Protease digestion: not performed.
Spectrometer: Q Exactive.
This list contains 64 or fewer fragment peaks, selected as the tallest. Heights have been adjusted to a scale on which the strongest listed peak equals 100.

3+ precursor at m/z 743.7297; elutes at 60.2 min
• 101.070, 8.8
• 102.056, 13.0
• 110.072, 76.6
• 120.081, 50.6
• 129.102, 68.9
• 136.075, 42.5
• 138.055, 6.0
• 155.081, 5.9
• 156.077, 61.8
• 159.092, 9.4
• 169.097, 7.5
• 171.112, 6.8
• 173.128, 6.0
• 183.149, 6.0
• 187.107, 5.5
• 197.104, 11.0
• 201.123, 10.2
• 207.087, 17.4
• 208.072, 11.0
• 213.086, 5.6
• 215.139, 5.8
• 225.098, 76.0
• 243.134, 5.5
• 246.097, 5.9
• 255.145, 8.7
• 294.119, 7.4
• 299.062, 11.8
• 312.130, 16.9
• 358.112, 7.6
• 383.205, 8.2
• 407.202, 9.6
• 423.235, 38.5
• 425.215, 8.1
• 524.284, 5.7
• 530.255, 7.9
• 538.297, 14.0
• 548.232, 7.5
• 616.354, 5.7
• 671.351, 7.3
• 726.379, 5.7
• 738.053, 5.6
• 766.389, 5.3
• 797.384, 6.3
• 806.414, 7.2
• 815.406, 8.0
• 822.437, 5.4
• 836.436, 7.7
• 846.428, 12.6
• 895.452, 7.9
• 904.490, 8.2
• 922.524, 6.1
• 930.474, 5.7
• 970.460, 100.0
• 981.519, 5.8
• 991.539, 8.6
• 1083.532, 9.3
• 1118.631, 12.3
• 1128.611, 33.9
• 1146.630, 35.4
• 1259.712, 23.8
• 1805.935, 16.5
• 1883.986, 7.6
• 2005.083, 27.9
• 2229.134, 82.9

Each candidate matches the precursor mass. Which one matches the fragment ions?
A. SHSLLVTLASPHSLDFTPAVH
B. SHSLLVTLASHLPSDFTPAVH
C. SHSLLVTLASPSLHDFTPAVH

Selected: B, SHSLLVTLASHLPSDFTPAVH.

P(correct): 0.99
Matched peaks: y9 at 970.460, immonium H at 110.072, b2 at 225.098, y1 at 156.077, immonium F at 120.081, y4 at 423.235, b11 at 1146.630, b11-H2O at 1128.611, y19 at 2005.083, b12 at 1259.712, b2-H2O at 207.087, b3 at 312.130, b5 at 538.297, a11 at 1118.631, a2 at 197.104, SL internal at 201.123, b4-H2O at 407.202, y10 at 1083.532, y2 at 255.145, b4 at 425.215, PSDFT internal at 548.232, PA internal at 169.097, b3-H2O at 294.119, y6 at 671.351, AV internal at 171.112, b9 at 922.524, SL-CO internal at 173.128, TL internal at 215.139, y5 at 524.284, parent-NH3+++ at 738.053